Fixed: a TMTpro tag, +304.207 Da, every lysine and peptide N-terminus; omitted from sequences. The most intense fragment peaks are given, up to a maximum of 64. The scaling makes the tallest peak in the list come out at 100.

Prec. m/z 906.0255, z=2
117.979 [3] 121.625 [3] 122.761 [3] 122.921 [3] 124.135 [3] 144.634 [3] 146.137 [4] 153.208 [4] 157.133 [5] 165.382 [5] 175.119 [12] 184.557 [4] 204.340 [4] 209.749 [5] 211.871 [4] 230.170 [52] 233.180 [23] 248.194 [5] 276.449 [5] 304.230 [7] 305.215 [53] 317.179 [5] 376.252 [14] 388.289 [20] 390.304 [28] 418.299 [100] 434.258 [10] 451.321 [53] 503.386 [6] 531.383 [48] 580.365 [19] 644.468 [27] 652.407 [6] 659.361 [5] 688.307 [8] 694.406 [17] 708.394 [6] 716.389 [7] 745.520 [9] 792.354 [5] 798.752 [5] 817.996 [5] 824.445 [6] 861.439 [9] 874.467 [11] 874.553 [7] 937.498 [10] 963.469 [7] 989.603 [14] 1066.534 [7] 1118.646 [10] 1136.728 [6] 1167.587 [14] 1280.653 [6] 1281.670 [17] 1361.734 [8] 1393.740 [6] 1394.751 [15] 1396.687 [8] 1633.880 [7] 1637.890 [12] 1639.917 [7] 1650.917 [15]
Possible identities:
#1 LILTENENEK, probability 0.99
Modifications: only the fixed ones | Chemical formula: C67[13C]14H137N15[15N]4O26 | Share of listed intensity explained: 50% | From protein: Serine/threonine-protein kinase MRCK beta (Cdc42bpb, Q7TT50) | Neutral mass: 1810.036 Da | Termini: one end was not made by the enzyme
What each peak is:
117.979 [3](?) 121.625 [3](?) 122.761 [3](?) 122.921 [3](?) 124.135 [3](?) 144.634 [3](?) 146.137 [4](?) 153.208 [4](?) 157.133 [5](?) 165.382 [5](?) 175.119 [12](?) 184.557 [4](?) 204.340 [4](?) 209.749 [5](?) 211.871 [4](?) 230.170 [52](?) 233.180 [23](?) 248.194 [5](?) 276.449 [5](?) 304.230 [7](?) 305.215 [53](whole tag) 317.179 [5](?) 376.252 [14](?) 388.289 [20](?) 390.304 [28](a1) 418.299 [100](b1) 434.258 [10](?) 451.321 [53](y1) 503.386 [6](a2) 531.383 [48](b2) 580.365 [19](y2) 644.468 [27](b3) 652.407 [6](?) 659.361 [5](?) 688.307 [8](?) 694.406 [17](y3) 708.394 [6](?) 716.389 [7](?) 745.520 [9](b4) 792.354 [5](?) 798.752 [5](?) 817.996 [5](?) 824.445 [6](?) 861.439 [9](?) 874.467 [11](?) 874.553 [7](b5) 937.498 [10](y5) 963.469 [7](?) 989.603 [14](?) 1066.534 [7](y6) 1118.646 [10](?) 1136.728 [6](?) 1167.587 [14](y7) 1280.653 [6](y8) 1281.670 [17](?) 1361.734 [8](?) 1393.740 [6](y9) 1394.751 [15](?) 1396.687 [8](?) 1633.880 [7](?) 1637.890 [12](?) 1639.917 [7](?) 1650.917 [15](?)

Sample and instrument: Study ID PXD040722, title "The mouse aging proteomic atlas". The biological source of the sample is Mus musculus. Experimental condition: strain: C57BL/6J; genotype: wild type; mixed in run: ages 6, 15, 24 and 30 months. Proteolysis was carried out with trypsin. MS/MS acquired on Orbitrap Fusion Lumos.